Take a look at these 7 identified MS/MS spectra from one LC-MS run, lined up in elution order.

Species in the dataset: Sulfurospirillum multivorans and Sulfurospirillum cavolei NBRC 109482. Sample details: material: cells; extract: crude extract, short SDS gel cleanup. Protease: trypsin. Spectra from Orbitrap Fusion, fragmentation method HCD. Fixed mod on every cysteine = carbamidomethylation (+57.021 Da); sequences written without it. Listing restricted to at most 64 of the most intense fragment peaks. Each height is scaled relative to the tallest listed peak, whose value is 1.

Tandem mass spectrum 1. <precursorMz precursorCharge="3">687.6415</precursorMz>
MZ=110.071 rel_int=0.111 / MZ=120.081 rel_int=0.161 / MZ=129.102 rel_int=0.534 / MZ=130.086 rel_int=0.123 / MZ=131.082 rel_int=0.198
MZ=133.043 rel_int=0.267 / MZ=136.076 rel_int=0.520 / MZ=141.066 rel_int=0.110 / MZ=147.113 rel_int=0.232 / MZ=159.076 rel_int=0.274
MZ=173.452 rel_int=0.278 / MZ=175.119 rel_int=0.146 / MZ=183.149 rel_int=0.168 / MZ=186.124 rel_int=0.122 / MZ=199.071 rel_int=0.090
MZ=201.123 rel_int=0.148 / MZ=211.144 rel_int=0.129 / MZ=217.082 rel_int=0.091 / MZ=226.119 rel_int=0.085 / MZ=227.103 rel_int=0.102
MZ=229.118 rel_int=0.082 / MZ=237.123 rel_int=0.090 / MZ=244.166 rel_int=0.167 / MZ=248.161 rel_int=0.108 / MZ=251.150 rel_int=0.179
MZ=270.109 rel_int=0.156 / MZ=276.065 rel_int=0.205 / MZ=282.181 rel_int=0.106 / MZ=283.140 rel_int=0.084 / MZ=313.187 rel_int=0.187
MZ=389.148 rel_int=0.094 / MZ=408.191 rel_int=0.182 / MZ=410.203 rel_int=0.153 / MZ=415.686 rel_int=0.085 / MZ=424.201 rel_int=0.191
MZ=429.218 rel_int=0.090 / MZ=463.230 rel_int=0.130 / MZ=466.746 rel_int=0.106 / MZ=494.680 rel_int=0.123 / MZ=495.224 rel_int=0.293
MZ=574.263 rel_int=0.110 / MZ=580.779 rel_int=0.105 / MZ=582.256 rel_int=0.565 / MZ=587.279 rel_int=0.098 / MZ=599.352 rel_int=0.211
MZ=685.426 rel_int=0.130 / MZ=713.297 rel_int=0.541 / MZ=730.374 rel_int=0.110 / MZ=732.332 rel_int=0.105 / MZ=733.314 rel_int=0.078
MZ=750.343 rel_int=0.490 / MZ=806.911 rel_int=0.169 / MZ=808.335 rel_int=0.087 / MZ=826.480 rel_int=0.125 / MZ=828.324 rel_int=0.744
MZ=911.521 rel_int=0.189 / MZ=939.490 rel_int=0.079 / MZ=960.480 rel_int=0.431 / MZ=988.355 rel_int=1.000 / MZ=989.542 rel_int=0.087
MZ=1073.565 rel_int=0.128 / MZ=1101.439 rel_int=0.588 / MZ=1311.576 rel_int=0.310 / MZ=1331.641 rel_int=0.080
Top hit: ASENGKYPILCDMSSCTK, very high, 99%
Calculated mass: 2059.9013 Da
Cleavages seen: 13 of 17
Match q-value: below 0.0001
Measured neutral mass: 2059.903 Da
Order taken from the database: A1-S2, E3-K6
Assigned peaks: 129.102 [y1-H2O] | 130.086 [y1-NH3] | 131.082 [a2] | 133.043 [imm C(cam)] | 136.076 [imm Y] | 141.066 [b2-H2O] | 147.113 [y1] | 159.076 [b2] | 183.149 [int. PI-CO] | 186.124 [int. GK] | 199.071 [int. SE-H2O] | 211.144 [int. PI] | 217.082 [int. SE] | 248.161 [y2] | 270.109 [b3-H2O] | 276.065 [int. CD] | 389.148 [int. LCD] | 408.191 [y3] | 415.686 [b8-NH3²⁺] | 424.201 [b8²⁺] | 463.230 [int. NGKY] | 494.680 [y8²⁺] | 495.224 [y4] | 582.256 [y5] | 587.279 [b6] | 713.297 [y6] | 732.332 [b7-H2O] | 733.314 [b7-NH3] | 750.343 [b7] | 828.324 [y7] | 960.480 [b9] | 988.355 [y8] | 1073.565 [b10] | 1101.439 [y9] | 1311.576 [y11]

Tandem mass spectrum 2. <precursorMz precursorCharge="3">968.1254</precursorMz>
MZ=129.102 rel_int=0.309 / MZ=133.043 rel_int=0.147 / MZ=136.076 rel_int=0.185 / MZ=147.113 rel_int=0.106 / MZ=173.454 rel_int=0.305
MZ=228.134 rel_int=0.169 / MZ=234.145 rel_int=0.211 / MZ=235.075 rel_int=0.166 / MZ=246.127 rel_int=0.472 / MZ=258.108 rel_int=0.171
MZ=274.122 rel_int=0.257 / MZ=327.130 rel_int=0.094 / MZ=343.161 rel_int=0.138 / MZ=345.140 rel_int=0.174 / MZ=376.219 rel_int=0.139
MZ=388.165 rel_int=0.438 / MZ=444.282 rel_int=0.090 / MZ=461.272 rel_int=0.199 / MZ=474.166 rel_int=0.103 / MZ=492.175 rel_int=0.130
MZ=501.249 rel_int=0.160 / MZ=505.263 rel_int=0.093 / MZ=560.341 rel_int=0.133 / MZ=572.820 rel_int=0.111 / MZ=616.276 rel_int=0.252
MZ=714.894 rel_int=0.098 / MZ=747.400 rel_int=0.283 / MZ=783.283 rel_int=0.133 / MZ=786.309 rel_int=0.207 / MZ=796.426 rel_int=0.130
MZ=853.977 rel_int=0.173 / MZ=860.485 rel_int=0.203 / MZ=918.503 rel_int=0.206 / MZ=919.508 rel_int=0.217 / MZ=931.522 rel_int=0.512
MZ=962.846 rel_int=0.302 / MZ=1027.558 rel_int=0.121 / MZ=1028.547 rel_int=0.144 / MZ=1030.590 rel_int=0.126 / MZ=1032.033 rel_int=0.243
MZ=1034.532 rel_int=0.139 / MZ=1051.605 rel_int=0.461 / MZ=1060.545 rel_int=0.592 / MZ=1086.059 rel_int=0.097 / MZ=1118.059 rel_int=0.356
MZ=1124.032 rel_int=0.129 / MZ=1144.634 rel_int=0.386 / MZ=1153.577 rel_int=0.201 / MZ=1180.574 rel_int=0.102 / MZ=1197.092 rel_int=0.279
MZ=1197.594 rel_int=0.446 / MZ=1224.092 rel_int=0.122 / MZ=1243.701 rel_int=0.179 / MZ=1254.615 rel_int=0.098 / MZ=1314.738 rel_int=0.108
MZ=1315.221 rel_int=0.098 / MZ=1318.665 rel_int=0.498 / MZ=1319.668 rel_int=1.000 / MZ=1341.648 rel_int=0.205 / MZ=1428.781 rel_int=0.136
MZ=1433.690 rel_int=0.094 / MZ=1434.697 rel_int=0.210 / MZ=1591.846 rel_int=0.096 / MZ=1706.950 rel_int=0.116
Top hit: SSTSM(ox)SADGPM(ox)NLYNAVNVAINKETAGK, very high, 99%
Calculated mass: 2901.3484 Da
Cleavages seen: 17 of 27
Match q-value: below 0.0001
Measured neutral mass: 2901.354 Da
Order taken from the database: S1-M5, P10-L13, N22-K23, T25-G27
Assigned peaks: 129.102 [y1-H2O] | 136.076 [imm Y] | 147.113 [y1] | 258.108 [b3-H2O] | 345.140 [b4-H2O] | 376.219 [y4] | 492.175 [b5-H2O] | 505.263 [y5] | 572.820 [y11²⁺] | 714.894 [y14²⁺] | 747.400 [y7] | 783.283 [b8] | 796.426 [y15²⁺] | 860.485 [y8] | 931.522 [y9] | 1028.547 [y20-CH4SO²⁺] | 1030.590 [y10] | 1032.033 [y19²⁺] | 1060.545 [y20²⁺] | 1086.059 [y21-CH4SO²⁺] | 1118.059 [y21²⁺] | 1144.634 [y11] | 1153.577 [y22²⁺] | 1197.092 [y23²⁺] | 1197.594 [y23²⁺+i] | 1243.701 [y12] | 1314.738 [y13] | 1428.781 [y14] | 1591.846 [y15]
Probably mixed in: CINLDPSSEPEIYGAIR (2+, m/z 967.47): 274.122 [b2] | 388.165 [b3] | 501.249 [b4] | 616.276 [b5] | 918.503 [y8] | 1318.665 [y12] | 1433.690 [y13]

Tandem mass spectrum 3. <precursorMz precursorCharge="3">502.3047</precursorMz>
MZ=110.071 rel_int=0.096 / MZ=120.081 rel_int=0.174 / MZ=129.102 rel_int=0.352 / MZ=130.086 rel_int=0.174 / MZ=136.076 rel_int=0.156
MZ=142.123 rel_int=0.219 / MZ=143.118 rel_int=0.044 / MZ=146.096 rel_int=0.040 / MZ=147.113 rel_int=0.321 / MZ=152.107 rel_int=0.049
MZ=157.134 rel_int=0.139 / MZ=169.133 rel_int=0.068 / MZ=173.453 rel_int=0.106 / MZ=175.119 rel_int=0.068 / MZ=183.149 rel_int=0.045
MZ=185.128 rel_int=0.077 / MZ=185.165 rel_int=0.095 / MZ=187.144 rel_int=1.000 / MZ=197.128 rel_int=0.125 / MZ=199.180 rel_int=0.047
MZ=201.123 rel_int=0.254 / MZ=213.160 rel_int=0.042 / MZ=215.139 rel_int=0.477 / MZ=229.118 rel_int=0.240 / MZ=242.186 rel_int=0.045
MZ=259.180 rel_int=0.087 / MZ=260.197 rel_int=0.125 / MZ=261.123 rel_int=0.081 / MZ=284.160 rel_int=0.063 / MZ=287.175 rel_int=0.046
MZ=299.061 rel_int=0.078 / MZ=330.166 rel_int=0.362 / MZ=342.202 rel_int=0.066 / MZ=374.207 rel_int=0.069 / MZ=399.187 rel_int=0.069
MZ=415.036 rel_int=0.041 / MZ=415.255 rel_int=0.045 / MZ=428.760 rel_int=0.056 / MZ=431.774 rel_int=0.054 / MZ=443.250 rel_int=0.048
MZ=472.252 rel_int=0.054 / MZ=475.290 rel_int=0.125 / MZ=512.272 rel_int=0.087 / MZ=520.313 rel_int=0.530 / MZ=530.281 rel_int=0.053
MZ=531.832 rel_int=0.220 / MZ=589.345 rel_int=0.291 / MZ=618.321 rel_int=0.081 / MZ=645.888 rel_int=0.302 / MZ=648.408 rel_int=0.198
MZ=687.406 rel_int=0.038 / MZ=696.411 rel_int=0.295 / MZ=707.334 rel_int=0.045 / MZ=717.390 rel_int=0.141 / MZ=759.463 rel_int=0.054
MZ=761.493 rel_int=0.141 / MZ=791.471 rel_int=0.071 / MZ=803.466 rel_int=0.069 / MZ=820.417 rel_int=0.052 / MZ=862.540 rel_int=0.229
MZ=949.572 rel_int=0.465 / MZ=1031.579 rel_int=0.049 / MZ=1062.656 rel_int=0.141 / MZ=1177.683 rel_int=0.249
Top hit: ITLDLSTLKPYIK, very high, 99%
Calculated mass: 1503.8912 Da
Cleavages seen: 11 of 12
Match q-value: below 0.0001
Measured neutral mass: 1503.892 Da
Order taken from the database: P10-Y11
Assigned peaks: 129.102 [y1-H2O] | 130.086 [y1-NH3] | 136.076 [imm Y] | 147.113 [y1] | 187.144 [a2] | 197.128 [b2-H2O] | 201.123 [int. LS] | 215.139 [b2] | 229.118 [int. LD] | 242.186 [y2-H2O] | 260.197 [y2] | 261.123 [int. PY] | 330.166 [int. TLD] | 342.202 [int. LDL] | 374.207 [int. PYI] | 415.255 [a4] | 431.774 [y7²⁺] | 443.250 [b4] | 475.290 [y8²⁺] | 520.313 [y4] | 531.832 [y9²⁺] | 589.345 [y10²⁺] | 645.888 [y11²⁺] | 648.408 [y5] | 687.406 [y12-H2O²⁺] | 696.411 [y12²⁺] | 761.493 [y6] | 862.540 [y7] | 949.572 [y8] | 1062.656 [y9] | 1177.683 [y10]

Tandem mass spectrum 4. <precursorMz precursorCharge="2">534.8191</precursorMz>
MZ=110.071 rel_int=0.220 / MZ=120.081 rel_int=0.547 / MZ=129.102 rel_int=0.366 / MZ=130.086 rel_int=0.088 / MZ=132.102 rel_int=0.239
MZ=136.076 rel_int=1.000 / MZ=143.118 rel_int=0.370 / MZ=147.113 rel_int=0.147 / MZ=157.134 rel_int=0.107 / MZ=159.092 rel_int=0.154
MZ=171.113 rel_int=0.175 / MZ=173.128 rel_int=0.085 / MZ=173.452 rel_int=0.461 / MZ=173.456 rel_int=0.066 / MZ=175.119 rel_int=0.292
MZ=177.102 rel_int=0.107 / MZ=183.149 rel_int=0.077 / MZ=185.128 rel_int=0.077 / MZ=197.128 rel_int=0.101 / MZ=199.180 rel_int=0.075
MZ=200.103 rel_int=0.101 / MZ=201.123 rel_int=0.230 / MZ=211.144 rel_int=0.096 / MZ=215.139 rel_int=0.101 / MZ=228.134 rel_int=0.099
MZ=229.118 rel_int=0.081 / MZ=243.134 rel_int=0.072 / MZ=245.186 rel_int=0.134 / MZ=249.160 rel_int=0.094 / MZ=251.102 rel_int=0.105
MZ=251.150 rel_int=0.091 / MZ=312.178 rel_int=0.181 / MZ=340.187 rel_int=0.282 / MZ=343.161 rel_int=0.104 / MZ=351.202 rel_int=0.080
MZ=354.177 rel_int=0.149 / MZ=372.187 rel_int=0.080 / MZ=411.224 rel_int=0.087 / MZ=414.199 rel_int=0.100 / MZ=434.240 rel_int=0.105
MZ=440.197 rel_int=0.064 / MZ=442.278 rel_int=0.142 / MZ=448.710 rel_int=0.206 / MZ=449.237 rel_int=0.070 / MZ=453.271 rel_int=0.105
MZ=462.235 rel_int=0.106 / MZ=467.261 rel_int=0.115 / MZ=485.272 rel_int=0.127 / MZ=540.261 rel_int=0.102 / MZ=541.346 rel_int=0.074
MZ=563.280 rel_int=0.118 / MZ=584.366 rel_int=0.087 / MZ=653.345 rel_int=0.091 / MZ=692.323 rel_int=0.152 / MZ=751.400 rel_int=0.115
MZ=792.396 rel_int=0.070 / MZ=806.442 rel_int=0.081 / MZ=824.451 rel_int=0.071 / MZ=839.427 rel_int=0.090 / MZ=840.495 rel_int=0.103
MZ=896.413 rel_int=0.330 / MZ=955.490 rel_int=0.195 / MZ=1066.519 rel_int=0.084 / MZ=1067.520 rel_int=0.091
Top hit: AGAITAPLEII, high, 90%
Calculated mass: 1067.6227 Da
Cleavages seen: 4 of 10
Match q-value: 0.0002
Measured neutral mass: 1067.624 Da
Order taken from the database: A1-A3, I4-A6, P7-E9
Assigned peaks: 132.102 [y1] | 200.103 [b3] | 245.186 [y2] | 467.261 [b6-H2O] | 485.272 [b6] | 584.366 [y5] | 806.442 [b9-H2O] | 824.451 [b9]

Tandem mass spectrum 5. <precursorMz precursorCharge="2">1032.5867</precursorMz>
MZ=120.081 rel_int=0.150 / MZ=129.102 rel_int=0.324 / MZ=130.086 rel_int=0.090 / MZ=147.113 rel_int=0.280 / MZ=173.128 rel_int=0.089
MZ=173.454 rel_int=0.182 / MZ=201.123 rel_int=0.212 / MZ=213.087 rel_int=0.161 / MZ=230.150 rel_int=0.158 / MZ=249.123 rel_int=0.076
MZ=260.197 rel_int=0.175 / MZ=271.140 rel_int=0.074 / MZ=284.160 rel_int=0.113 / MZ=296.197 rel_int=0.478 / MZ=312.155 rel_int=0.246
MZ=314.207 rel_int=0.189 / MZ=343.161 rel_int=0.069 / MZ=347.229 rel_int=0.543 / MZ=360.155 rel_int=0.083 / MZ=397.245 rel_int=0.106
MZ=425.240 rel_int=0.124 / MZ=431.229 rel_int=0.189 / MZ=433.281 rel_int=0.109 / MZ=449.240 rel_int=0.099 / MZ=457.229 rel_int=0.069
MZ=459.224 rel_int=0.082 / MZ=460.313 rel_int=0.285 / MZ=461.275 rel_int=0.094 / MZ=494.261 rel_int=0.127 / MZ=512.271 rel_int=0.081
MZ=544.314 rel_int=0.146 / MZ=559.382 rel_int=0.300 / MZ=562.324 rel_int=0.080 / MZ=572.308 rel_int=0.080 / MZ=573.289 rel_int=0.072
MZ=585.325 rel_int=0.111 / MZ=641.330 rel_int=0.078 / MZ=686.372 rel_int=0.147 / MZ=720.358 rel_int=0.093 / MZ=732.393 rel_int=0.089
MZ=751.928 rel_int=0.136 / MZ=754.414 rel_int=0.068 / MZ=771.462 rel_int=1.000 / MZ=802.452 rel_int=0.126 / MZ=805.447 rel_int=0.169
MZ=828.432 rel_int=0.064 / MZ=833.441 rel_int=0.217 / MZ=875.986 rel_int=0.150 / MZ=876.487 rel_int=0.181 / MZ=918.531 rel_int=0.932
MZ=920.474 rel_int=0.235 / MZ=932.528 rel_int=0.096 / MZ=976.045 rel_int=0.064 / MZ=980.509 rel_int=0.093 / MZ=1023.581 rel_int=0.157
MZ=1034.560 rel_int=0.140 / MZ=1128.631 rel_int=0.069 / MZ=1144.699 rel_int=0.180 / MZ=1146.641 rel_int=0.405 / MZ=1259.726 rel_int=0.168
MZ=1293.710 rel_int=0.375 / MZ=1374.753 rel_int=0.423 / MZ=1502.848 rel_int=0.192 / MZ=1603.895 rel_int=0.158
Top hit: LSIFTKDDLIFPDVISIK, very high, 99%
Calculated mass: 2063.1554 Da
Cleavages seen: 15 of 17
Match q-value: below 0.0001
Measured neutral mass: 2063.159 Da
Order taken from the database: P12-D13
Assigned peaks: 120.081 [imm F] | 129.102 [y1-H2O] | 130.086 [y1-NH3] | 147.113 [y1] | 173.128 [a2] | 201.123 [b2] | 213.087 [int. PD] | 230.150 [int. TK] | 249.123 [int. FT] | 260.197 [y2] | 296.197 [b3-H2O] | 312.155 [int. PDV] | 314.207 [b3] | 347.229 [y3] | 360.155 [int. FPD] | 425.240 [int. PDVI] | 433.281 [a4] | 449.240 [int. SIFT] | 457.229 [int. DDLI] | 459.224 [int. FPDV] | 460.313 [y4] | 461.275 [b4] | 512.271 [int. PDVIS] | 544.314 [b5-H2O] | 559.382 [y5] | 562.324 [b5] | 751.928 [y13²⁺] | 771.462 [y7] | 802.452 [y14²⁺] | 805.447 [b7] | 875.986 [y15²⁺] | 876.487 [y15²⁺+i] | 918.531 [y8] | 920.474 [b8] | 932.528 [y16²⁺] | 976.045 [y17²⁺] | 1023.581 [parent-H2O²⁺] | 1128.631 [b10-H2O] | 1144.699 [y10] | 1146.641 [b10] | 1259.726 [y11] | 1293.710 [b11] | 1374.753 [y12] | 1502.848 [y13] | 1603.895 [y14]

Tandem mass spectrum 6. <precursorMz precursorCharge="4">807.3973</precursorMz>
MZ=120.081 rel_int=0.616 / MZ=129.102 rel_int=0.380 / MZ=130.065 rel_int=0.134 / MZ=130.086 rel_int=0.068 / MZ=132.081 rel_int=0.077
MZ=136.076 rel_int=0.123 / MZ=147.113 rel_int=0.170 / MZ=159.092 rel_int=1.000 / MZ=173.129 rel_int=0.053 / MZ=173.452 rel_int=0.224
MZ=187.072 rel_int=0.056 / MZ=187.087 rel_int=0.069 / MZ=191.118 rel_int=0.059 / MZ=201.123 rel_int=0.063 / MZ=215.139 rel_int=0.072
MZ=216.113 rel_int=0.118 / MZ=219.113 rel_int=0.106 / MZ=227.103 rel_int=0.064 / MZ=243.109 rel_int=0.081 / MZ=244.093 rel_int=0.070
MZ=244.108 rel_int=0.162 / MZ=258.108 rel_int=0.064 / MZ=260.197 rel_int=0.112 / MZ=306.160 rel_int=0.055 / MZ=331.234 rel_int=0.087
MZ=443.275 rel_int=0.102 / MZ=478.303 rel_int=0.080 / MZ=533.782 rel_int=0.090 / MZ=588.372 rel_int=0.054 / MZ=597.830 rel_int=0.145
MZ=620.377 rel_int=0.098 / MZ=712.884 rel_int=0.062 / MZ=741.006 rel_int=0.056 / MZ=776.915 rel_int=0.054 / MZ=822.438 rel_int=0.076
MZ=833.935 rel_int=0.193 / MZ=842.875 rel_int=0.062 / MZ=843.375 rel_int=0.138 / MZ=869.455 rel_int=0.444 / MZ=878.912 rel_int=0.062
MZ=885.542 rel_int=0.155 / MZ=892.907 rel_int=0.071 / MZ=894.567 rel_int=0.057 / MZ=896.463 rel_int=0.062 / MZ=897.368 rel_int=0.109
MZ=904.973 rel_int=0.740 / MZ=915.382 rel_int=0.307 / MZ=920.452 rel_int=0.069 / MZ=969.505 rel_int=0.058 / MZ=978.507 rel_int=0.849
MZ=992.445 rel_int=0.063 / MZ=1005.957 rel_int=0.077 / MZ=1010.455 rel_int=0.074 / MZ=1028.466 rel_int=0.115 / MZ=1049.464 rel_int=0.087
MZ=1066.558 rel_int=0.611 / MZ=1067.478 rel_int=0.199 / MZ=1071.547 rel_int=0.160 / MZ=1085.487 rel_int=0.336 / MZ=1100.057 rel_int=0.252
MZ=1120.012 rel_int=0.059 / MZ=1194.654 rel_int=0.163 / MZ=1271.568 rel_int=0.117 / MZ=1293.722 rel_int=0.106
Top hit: STGPSGQGGGELGWFAANQMVKPFSDAAFALK, very high, 99%
Calculated mass: 3225.5553 Da
Cleavages seen: 19 of 31
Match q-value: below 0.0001
Measured neutral mass: 3225.560 Da
Order taken from the database: S1-E11, S25-D26
Assigned peaks: 120.081 [imm F] | 129.102 [y1-H2O] | 130.086 [y1-NH3] | 147.113 [y1] | 159.092 [imm W] | 187.072 [int. GE] | 191.118 [int. FA-CO] | 216.113 [int. GW-CO] | 219.113 [int. FA] | 243.109 [int. NQ] | 244.093 [int. GGE] | 244.108 [int. GW] | 258.108 [int. DAA] | 260.197 [y2] | 331.234 [y3] | 478.303 [y4] | 533.782 [y10²⁺] | 597.830 [y11²⁺] | 620.377 [y6] | 712.884 [y13²⁺] | 776.915 [y14²⁺] | 822.438 [y8] | 833.935 [y15²⁺] | 869.455 [y16²⁺] | 896.463 [y17-NH3²⁺] | 897.368 [b11-H2O] | 904.973 [y17²⁺] | 915.382 [b11] | 969.505 [y9] | 978.507 [y18²⁺] | 1010.455 [b12-H2O] | 1028.466 [b12] | 1066.558 [y10] | 1067.478 [b13-H2O] | 1071.547 [y19²⁺] | 1085.487 [b13] | 1100.057 [y20²⁺] | 1194.654 [y11] | 1271.568 [b14] | 1293.722 [y12]

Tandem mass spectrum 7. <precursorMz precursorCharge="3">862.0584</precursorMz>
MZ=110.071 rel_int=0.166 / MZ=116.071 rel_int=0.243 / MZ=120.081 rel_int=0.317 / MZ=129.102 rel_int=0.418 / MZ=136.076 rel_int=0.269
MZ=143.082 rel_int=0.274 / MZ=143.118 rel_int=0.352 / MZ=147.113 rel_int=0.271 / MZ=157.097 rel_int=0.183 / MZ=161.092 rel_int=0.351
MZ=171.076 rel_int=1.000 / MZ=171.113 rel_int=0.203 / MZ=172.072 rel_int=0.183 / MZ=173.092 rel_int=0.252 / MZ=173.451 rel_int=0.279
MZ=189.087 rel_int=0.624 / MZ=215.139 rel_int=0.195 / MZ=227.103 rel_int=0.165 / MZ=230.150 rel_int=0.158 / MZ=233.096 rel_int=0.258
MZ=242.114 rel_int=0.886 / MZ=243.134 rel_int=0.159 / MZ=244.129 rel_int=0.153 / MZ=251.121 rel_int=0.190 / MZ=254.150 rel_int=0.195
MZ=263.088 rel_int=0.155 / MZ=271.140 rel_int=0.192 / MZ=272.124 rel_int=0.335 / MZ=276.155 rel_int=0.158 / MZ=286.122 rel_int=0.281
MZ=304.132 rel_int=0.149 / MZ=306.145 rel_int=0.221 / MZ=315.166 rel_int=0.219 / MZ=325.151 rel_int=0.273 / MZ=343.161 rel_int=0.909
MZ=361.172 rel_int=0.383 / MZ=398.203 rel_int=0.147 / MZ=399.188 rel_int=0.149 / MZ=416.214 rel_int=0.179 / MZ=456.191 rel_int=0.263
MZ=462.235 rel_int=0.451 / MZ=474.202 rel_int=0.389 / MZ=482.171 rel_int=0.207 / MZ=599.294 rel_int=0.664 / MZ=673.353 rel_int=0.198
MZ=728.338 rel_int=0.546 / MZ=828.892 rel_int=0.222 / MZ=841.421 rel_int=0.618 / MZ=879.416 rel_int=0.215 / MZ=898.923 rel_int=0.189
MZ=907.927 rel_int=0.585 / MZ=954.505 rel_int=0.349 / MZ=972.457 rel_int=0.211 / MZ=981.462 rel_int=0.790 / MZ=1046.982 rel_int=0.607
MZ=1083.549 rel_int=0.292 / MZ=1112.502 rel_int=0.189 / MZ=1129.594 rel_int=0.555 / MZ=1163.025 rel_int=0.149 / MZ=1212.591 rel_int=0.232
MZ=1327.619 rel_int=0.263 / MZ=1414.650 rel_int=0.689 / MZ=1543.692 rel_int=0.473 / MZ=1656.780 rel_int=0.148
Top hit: STATMMFGTLESDEEIIEHWEK, very high, 99%
Calculated mass: 2583.1509 Da
Cleavages seen: 20 of 21
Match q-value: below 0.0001
Measured neutral mass: 2583.153 Da
Order taken from the database: S1-T2
Assigned peaks: 110.071 [imm H] | 120.081 [imm F] | 129.102 [y1-H2O] | 147.113 [y1] | 161.092 [a2] | 171.076 [b2-H2O] | 173.092 [int. TA] | 189.087 [b2] | 215.139 [int. TL] | 233.096 [int. TM] | 242.114 [b3-H2O] | 243.134 [int. LE] | 263.088 [int. MM] | 276.155 [y2] | 286.122 [int. ATM-H2O] | 304.132 [int. ATM] | 306.145 [int. FGT] | 343.161 [b4-H2O] | 361.172 [b4] | 462.235 [y3] | 474.202 [b5-H2O] | 599.294 [y4] | 728.338 [y5] | 828.892 [y13²⁺] | 841.421 [y6] | 879.416 [y14²⁺] | 898.923 [y15-H2O²⁺] | 907.927 [y15²⁺] | 954.505 [y7] | 972.457 [y16-H2O²⁺] | 981.462 [y16²⁺] | 1046.982 [y17²⁺] | 1083.549 [y8] | 1112.502 [y18²⁺] | 1163.025 [y19²⁺] | 1212.591 [y9] | 1327.619 [y10] | 1414.650 [y11] | 1543.692 [y12] | 1656.780 [y13]